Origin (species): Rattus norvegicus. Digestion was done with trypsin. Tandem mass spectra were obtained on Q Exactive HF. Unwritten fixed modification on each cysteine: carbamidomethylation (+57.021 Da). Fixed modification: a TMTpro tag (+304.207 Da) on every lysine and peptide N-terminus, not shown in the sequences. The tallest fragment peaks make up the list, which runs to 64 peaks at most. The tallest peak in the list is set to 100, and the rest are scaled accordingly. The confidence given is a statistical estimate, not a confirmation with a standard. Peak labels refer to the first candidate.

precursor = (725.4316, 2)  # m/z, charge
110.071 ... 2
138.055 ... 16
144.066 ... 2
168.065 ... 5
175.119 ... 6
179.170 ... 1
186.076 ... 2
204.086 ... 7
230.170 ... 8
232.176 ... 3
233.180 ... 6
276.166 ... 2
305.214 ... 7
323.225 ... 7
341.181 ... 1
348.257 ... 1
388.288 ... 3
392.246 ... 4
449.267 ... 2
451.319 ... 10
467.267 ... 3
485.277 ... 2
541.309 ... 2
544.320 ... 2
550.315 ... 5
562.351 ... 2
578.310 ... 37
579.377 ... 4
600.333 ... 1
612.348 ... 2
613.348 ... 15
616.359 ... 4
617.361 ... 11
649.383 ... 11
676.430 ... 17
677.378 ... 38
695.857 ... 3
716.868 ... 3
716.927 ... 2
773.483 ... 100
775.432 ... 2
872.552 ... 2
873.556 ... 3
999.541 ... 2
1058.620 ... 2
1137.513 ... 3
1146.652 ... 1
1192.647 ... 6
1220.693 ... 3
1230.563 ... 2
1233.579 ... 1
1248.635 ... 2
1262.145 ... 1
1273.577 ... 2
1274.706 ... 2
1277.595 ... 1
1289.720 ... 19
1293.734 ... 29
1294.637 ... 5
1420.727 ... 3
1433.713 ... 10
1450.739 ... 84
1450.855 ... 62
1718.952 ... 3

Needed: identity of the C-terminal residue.
Lysine, symbol K.

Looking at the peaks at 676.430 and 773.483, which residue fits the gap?
A residue mass of 97.053, that of proline (P), matches the observed gap of 97.053.

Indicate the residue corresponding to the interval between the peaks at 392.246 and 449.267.
The gap equals 57.021 and corresponds to glycine (G), which has a residue mass of 57.021.

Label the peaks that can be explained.
451.32: y1 | 579.38: y2 | 676.43: y3 | 773.48: y4 | 872.55: y5 | 1058.62: y7 | 392.25: b1 | 449.27: b2 | 578.31: b3 | 677.38: b4 | 999.54: b7 | 562.35: y2-NH3 | 550.32: a3 | 649.38: a4 | 305.21: intact tag

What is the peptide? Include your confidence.
SGEVPPQK (confident)

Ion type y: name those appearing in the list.
y1, y2, y3, y4, y5 and y7.

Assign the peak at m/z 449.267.
The annotation at m/z 449.267 is b2, which stands for the first 2 residues (SG), charge 1+.

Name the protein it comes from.
Protein lin-7 homolog C (Lin7c, Q792I0), residues 27 to 34.